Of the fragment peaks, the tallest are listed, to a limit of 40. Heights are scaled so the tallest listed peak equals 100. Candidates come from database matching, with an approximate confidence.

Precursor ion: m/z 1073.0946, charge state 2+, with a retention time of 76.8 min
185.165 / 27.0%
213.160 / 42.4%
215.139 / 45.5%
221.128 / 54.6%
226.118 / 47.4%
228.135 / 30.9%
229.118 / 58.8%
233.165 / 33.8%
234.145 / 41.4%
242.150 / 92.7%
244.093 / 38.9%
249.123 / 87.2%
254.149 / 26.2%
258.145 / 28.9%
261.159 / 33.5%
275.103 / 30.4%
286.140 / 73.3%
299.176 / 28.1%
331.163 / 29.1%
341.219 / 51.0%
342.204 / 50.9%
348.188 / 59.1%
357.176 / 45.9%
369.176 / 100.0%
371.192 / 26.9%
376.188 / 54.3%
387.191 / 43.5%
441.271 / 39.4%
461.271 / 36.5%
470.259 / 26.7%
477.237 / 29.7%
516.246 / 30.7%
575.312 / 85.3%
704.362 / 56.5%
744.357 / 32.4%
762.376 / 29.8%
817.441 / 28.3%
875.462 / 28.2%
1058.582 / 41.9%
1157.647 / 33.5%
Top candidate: DGLTFLDLIVIQIENLNSK (very strong, 99%)
Mods: none | Share of listed intensity explained: 93% | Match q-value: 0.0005 | Residues whose order the peaks leave open: D1-L3, F5-D7, I11-Q12, S18-K19
Interpreted peaks:
int IV-CO 185.17
int IV 213.16
int LT 215.14
int TF-CO 221.13
int NL 228.14
int LD 229.12
int FL-CO 233.17
y(2) 234.15
int IQ 242.15
int EN 244.09
int TF 249.12
a(3) 258.15
int FL 261.16
b(3) 286.14
y(3)-NH3 331.16
int VIQ 341.22
int LDL 342.20
y(3) 348.19
int IEN 357.18
b(4)-H2O 369.18
int QIE 371.19
int FLD 376.19
b(4) 387.19
int DLIV 441.27
y(4) 461.27
int IENL 470.26
int TFLD 477.24
b(5)-H2O 516.25
y(5) 575.31
y(6) 704.36
b(7)-H2O 744.36
b(7) 762.38
y(7) 817.44
b(8) 875.46
y(9) 1058.58
y(10) 1157.65

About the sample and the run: Proteolysis: trypsin. MS2 fragmentation method: HCD.